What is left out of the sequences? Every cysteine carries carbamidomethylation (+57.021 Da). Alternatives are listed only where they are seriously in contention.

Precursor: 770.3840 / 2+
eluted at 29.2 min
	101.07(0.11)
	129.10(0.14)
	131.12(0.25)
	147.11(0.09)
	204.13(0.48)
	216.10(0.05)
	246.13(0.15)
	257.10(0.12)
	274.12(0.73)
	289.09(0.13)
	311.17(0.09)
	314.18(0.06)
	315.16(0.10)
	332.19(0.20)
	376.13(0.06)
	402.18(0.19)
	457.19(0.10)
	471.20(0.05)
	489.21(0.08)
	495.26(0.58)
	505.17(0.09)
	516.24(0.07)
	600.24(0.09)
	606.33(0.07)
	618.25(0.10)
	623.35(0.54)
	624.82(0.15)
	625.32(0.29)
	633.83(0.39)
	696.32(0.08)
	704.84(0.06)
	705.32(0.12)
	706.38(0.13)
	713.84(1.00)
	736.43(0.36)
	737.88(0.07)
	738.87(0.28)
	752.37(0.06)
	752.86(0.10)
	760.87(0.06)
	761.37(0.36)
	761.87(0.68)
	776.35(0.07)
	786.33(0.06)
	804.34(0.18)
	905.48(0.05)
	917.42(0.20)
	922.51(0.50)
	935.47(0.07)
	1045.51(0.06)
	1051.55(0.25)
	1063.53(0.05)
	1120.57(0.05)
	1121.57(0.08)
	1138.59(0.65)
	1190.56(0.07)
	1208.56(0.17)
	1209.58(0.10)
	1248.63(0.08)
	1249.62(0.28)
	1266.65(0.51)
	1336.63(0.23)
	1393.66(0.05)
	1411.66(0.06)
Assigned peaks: 147.11: y1, 204.13: y2, 332.19: y3, 495.26: y4, 623.35: y5, 736.43: y6, 922.51: y7, 1051.55: y8, 1138.59: y9, 1266.65: y10, 633.83: y10^2, 713.84: y11^2, 274.12: b2, 402.18: b3, 489.21: b4, 618.25: b5, 804.34: b6, 917.42: b7, 1045.51: b8, 1336.63: b10, 1393.66: b11, 129.10: y1-H2O, 314.18: y3-H2O, 315.16: y3-NH3, 606.33: y5-NH3, 905.48: y7-NH3, 1120.57: y9-H2O, 1121.57: y9-NH3, 1248.63: y10-H2O, 1249.62: y10-NH3, 624.82: y10-H2O^2, 625.32: y10-NH3^2, 704.84: y11-H2O^2, 705.32: y11-NH3^2, 471.20: b4-H2O, 600.24: b5-H2O, 786.33: b6-H2O, 1190.56: b9-H2O, 246.13: a2, 761.37: prec-H2O^2, 761.87: prec-NH3^2, 216.10: int. QS, 289.09: int. CQ, 376.13: int. CQS, 505.17: int. CQSE, 516.24: int. SEWL, 101.07: imm(Q)
Match: LCQSEWLKYQGK - high, 99%
Modifications: only the fixed ones | Theoretical neutral mass: 1538.7551 Da | Error: -1.1 ppm | Explained intensity: 86% | Neutral mass: 1538.753 Da | Order taken from the database: none

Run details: The sample: run type: standard. Ions fragmented via HCD. Origin: chemical peptide synthesis.